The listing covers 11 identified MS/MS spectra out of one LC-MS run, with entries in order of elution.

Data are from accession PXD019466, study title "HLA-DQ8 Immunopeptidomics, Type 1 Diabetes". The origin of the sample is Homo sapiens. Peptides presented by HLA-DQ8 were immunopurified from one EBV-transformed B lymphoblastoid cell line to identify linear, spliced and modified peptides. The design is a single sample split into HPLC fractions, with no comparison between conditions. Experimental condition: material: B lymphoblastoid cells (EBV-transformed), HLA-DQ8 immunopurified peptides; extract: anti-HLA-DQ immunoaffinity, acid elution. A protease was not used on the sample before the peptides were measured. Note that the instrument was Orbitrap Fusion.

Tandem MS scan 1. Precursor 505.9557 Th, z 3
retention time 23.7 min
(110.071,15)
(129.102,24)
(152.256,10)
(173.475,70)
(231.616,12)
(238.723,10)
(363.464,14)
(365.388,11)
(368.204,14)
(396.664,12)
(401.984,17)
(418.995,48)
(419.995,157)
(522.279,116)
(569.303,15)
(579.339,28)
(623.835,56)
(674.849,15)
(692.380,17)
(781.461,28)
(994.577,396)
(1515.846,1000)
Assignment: LRHDGRLVARPEP
Chance of being right: 0.90
Share of listed intensity explained: 81%
From protein: Fascin (FSCN1, Q16658)
Measured neutral mass: 1514.845 Da
Explained peaks: 569.303 y5, 781.461 y7 +LV, 994.577 y9 +GR, 623.835 y11^2 +HD, 522.279 b4, 368.204 b6^2 +GR, 579.339 b10-NH3^2, 692.380 b12-NH3^2, 1515.846 precursor, 110.071 imm(H)

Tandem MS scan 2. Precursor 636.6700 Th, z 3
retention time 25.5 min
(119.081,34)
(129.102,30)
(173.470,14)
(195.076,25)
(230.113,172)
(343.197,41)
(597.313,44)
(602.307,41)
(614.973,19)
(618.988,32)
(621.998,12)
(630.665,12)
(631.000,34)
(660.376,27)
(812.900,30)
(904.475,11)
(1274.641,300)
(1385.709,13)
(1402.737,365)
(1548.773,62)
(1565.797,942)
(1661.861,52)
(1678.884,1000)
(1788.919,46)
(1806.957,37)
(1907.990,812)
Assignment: TQIYKAQAQTDRESLR
Chance of being right: 0.99
Share of listed intensity explained: 93%
From protein: HLA class I histocompatibility antigen, B alpha chain (HLA-B, P01889)
Measured neutral mass: 1906.988 Da
Explained peaks: 660.376 y5, 602.307 y10^2, 1274.641 y11 +A, 1402.737 y12 +K, 1565.797 y13 +Y, 1678.884 y14 +I, 1806.957 y15 +Q, 230.113 b2 +TQ, 343.197 b3 +I, 1385.709 y12-NH3, 1548.773 y13-NH3, 1661.861 y14-NH3, 1788.919 y15-H2O, 630.665 precursor-H2O^3, 1907.990 precursor

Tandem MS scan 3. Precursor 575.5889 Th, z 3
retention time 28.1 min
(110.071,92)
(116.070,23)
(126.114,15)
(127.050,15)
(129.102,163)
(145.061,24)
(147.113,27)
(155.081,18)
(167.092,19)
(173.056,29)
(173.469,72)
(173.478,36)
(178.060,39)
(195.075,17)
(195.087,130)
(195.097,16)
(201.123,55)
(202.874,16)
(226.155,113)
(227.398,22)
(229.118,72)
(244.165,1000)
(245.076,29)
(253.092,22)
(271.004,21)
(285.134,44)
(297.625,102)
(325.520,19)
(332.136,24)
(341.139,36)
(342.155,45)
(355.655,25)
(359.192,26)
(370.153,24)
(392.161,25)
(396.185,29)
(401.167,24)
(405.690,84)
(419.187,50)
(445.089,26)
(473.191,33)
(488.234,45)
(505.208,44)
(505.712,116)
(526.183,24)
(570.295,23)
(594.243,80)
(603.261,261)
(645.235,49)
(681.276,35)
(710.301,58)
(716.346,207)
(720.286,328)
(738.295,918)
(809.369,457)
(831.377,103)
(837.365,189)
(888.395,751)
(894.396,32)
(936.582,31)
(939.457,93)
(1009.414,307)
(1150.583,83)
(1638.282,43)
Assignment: GHFHDSGVGDLDEDPK
Chance of being right: 0.99
Share of listed intensity explained: 86%
From protein: Small conductance calcium-activated potassium channel protein 3 (KCNN3, Q9UGI6)
Measured neutral mass: 1723.745 Da
Explained peaks: 147.113 y1 +K, 244.165 y2 +P, 359.192 y3 +D, 488.234 y4 +E, 603.261 y5 +D, 716.346 y6 +L, 831.377 y7 +D, 888.395 y8 +G, 195.087 b2 +GH, 342.155 b3 +F, 594.243 b5 +HD, 297.625 b5^2, 681.276 b6 +S, 341.139 b6^2, 738.295 b7 +G, 837.365 b8 +V, 419.187 b8^2, 894.396 b9 +G, 1009.414 b10 +D, 505.208 b10^2, 129.102 y1-H2O, 226.155 y2-H2O, 332.136 b6-H2O^2, 720.286 b7-H2O, 167.092 a2, 710.301 a7, 809.369 a8, 127.050 int(SG-H2O), 145.061 int(SG), 173.056 int(GD), 201.123 int(DL-CO), 229.118 int(DL), 245.076 int(DE), 253.092 int(HD), 285.134 int(HF), 401.167 int(GDLD), 473.191 int(DLDE), 110.071 imm(H)

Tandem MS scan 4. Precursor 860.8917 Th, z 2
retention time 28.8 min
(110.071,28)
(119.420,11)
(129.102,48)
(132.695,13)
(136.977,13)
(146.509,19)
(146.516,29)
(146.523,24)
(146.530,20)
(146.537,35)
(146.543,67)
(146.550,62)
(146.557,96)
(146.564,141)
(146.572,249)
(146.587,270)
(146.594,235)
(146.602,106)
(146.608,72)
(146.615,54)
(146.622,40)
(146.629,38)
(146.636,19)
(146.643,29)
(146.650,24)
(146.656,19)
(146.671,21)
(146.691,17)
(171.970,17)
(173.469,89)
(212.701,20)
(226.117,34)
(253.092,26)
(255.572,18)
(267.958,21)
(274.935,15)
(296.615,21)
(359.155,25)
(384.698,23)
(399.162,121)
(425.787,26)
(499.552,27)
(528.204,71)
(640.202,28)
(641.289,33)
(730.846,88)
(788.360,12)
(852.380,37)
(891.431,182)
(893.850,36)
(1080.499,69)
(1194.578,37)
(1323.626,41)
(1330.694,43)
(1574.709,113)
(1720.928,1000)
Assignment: DKDEDQVHIIEHDQ
Chance of being right: 0.90
Share of listed intensity explained: 18%
From protein: Potassium channel subfamily K member 1 (KCNK1, O00180)
Measured neutral mass: 1719.769 Da
Explained peaks: 399.162 y3 +HDQ, 528.204 y4 +E, 641.289 y5 +I, 891.431 y7 +HI, 359.155 b3 +DKD, 1080.499 b9, 1574.709 b13, 226.117 b2-H2O, 852.380 precursor-NH3^2, 110.071 imm(H)

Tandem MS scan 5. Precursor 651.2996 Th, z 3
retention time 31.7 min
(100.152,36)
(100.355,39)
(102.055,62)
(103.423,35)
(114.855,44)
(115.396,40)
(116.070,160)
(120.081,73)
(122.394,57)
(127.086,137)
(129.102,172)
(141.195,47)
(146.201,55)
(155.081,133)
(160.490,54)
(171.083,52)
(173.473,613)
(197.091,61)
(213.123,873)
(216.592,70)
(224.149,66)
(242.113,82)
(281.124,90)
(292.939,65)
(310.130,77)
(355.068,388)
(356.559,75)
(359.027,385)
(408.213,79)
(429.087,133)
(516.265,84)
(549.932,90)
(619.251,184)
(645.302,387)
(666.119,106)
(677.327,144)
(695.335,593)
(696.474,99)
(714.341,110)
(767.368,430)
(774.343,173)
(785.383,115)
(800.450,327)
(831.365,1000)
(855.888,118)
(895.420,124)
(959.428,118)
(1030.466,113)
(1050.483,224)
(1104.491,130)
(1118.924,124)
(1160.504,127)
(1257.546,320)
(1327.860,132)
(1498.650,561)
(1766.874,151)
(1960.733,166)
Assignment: GPSPPSTAPGGSGAGEERM[Oxidation]PP
Chance of being right: 0.99
Share of listed intensity explained: 56%
From protein: Interleukin-2 receptor subunit beta (IL2RB, P14784)
Measured neutral mass: 1950.877 Da
Explained peaks: 116.070 y1 +P, 213.123 y2 +P, 516.265 y4 +RM[Oxidation], 645.302 y5 +E, 774.343 y6 +E, 831.365 y7 +G, 959.428 y9 +GA, 1160.504 y12 +GGS, 1257.546 y13 +P, 855.888 y18^2, 155.081 b2 +GP, 242.113 b3 +S, 695.335 b8, 1050.483 b13, 767.368 y7-CH4SO, 895.420 y9-CH4SO, 1498.650 y16-H2O, 677.327 b8-H2O, 127.086 a2, 102.055 imm(E)

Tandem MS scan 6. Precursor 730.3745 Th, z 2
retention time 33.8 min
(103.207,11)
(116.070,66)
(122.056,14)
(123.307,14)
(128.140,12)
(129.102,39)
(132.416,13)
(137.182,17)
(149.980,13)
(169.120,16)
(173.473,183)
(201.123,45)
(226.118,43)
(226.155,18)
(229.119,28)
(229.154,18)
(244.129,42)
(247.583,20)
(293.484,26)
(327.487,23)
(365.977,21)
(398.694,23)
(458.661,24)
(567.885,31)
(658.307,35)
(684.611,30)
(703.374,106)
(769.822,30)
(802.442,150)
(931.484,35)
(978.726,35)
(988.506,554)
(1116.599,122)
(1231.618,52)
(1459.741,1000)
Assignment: DIDKGEVSARQEL
Chance of being right: 0.99
Share of listed intensity explained: 73%
From protein: Elongation factor 2 (EEF2, P13639)
Measured neutral mass: 1458.734 Da
Explained peaks: 703.374 y6, 802.442 y7 +V, 931.484 y8 +E, 988.506 y9 +G, 1116.599 y10 +K, 1231.618 y11 +D, 229.119 b2 +DI, 658.307 b6, 201.123 a2, 1459.741 precursor

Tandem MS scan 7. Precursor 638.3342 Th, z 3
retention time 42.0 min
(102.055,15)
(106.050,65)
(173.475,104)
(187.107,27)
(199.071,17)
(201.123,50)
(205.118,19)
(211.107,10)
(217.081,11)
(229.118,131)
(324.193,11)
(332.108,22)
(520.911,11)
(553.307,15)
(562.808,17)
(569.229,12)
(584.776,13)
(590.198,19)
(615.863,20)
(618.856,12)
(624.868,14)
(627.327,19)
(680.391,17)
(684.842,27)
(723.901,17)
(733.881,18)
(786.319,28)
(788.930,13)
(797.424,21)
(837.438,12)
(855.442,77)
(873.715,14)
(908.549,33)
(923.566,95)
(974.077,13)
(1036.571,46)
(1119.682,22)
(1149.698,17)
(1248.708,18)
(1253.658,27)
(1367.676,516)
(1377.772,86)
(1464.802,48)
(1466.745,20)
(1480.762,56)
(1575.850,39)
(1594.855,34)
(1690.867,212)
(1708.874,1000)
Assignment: EVIPKRISPVEESEDVS
Chance of being right: 0.99
Share of listed intensity explained: 61%
From protein: Syndecan-4 (SDC4, P31431)
Measured neutral mass: 1911.981 Da
Explained peaks: 106.050 y1 +S, 205.118 y2 +V, 229.118 b2 +EV, 923.566 b8, 1119.682 b10 +PV, 624.868 b11^2 +E, 1377.772 b12 +E, 1464.802 b13 +S, 797.424 b14^2 +E, 1708.874 b15 +D, 187.107 y2-H2O, 211.107 b2-H2O, 324.193 b3-H2O, 615.863 b11-H2O^2, 680.391 b12-H2O^2, 723.901 b13-H2O^2, 1690.867 b15-H2O, 102.055 a1, 201.123 a2, 199.071 int(ES-H2O), 217.081 int(ES), 332.108 int(SED)

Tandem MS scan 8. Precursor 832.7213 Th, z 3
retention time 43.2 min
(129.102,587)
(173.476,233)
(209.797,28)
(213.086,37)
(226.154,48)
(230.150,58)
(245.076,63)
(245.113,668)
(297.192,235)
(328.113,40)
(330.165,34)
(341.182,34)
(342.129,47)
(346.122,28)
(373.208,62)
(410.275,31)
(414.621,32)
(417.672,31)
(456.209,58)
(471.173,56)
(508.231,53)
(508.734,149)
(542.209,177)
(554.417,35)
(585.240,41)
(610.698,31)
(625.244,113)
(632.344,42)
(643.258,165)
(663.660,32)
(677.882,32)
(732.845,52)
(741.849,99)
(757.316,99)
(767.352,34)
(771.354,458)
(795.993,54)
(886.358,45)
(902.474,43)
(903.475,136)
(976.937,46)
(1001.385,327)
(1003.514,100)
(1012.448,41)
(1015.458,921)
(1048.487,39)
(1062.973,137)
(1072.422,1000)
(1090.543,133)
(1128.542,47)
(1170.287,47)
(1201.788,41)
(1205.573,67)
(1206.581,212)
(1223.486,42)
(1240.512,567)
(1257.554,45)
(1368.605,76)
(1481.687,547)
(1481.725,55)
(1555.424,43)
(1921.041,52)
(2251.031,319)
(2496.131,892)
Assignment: KPDDWDEDAPAKIPDEEATKPE
Chance of being right: 0.99
Share of listed intensity explained: 64%
From protein: Calnexin (CANX, P27824)
Measured neutral mass: 2495.142 Da
Explained peaks: 245.113 y2 +PE, 373.208 y3 +K, 1015.458 y9, 508.231 y9^2, 1128.542 y10 +I, 226.154 b2 +KP, 341.182 b3 +D, 456.209 b4 +D, 757.316 b6 +WD, 886.358 b7 +E, 1001.385 b8 +D, 1072.422 b9 +A, 585.240 b10^2 +P, 1240.512 b11 +A, 1368.605 b12 +K, 1481.687 b13 +I, 1223.486 b11-NH3, 2496.131 precursor, 213.086 int(PD), 230.150 int(TK), 245.076 int(DE), 297.192 int(PAK), 328.113 int(PDD), 342.129 int(PDE), 410.275 int(PAKI), 471.173 int(PDEE), 542.209 int(PDEEA), 643.258 int(PDEEAT)

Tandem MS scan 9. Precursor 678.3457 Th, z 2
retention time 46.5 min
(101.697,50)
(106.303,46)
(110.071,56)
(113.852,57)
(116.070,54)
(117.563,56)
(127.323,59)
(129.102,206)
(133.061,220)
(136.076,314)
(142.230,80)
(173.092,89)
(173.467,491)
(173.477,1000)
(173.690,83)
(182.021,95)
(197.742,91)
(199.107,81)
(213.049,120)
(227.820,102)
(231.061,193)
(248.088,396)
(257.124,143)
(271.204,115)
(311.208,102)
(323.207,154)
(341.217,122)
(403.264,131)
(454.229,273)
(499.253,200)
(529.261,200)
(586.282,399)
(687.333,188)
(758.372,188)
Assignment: LEQQVATGPALDN
Chance of being right: 0.99
Share of listed intensity explained: 32%
From protein: Plexin-B2 (PLXNB2, O15031)
Measured neutral mass: 1354.677 Da
Explained peaks: 133.061 y1 +N, 248.088 y2 +D, 529.261 y5 +PAL, 586.282 y6 +G, 687.333 y7 +T, 758.372 y8 +A, 499.253 b4, 231.061 y2-NH3

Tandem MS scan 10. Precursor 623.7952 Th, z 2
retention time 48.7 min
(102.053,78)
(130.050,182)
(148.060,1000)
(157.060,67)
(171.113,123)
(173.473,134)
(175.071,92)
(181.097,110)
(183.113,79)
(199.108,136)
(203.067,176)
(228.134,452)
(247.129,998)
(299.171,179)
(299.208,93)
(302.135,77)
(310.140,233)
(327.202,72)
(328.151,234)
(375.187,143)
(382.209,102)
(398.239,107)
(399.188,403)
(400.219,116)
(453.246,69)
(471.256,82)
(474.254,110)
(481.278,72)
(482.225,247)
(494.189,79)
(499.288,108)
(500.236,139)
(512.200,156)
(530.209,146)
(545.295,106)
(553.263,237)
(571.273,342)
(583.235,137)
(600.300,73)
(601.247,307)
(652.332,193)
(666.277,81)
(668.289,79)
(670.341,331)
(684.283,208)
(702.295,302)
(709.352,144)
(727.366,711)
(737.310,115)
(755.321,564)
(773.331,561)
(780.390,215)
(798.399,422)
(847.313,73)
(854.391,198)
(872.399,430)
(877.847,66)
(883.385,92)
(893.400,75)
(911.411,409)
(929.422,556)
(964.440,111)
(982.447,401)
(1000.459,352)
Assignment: SDPTEATAVGAVE
Chance of being right: 0.99
Share of listed intensity explained: 69%
From protein: Pyruvate kinase PKM (PKM, P14618)
Measured neutral mass: 1245.576 Da
Explained peaks: 148.060 y1 +E, 247.129 y2 +V, 375.187 y4 +GA, 474.254 y5 +V, 545.295 y6 +A, 203.067 b2 +SD, 530.209 b5 +PTE, 601.247 b6 +A, 702.295 b7 +T, 773.331 b8 +A, 872.399 b9 +V, 929.422 b10 +G, 1000.459 b11 +A, 130.050 y1-H2O, 512.200 b5-H2O, 583.235 b6-H2O, 684.283 b7-H2O, 755.321 b8-H2O, 854.391 b9-H2O, 911.411 b10-H2O, 982.447 b11-H2O, 175.071 a2, 171.113 int(AV), 181.097 int(PT-H2O), 199.108 int(PT), 228.134 int(AVG), 299.171 int(AVGA), 302.135 int(TEA), 310.140 int(PTE-H2O), 327.202 int(VGAV), 328.151 int(PTE), 399.188 int(PTEA), 500.236 int(PTEAT), 571.273 int(PTEATA)

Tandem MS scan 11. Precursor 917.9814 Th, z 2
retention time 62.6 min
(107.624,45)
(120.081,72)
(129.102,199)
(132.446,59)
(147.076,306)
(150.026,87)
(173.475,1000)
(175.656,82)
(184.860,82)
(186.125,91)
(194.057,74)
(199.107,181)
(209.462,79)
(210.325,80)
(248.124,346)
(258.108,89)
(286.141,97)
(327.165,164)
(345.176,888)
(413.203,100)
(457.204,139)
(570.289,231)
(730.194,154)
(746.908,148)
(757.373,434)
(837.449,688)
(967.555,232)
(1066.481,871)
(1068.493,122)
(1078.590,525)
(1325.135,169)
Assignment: LPGSSQPAVLQPSVEPTQ
Chance of being right: 0.90
Share of listed intensity explained: 51%
From protein: Secretory carrier-associated membrane protein 2 (SCAMP2, O15127)
Measured neutral mass: 1833.948 Da
Explained peaks: 147.076 y1 +Q, 248.124 y2 +T, 345.176 y3 +P, 757.373 y7, 570.289 b6, 837.449 b9 +PAV, 1078.590 b11 +LQ, 327.165 y3-H2O, 199.107 int(PT), 413.203 int(PSVE), 457.204 int(PGSSQ)